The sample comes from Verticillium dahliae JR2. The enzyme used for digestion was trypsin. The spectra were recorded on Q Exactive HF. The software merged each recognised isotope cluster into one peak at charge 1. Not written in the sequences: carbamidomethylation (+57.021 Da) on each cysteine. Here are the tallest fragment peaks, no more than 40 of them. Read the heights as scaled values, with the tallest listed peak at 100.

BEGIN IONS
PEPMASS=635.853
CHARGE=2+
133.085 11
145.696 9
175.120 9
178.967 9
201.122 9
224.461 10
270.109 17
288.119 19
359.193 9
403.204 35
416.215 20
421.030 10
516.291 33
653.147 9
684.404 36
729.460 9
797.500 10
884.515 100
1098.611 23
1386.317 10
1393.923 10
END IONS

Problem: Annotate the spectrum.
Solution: [(175.120, "y1"), (684.404, "y6"), (797.500, "y7"), (884.515, "y8"), (1098.611, "y10"), (288.119, "b3"), (270.109, "b3-H2O"), (201.122, "int. SL")]

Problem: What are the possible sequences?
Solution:
  ATDVSLLEIGPR (99%)

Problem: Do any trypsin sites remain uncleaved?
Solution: No.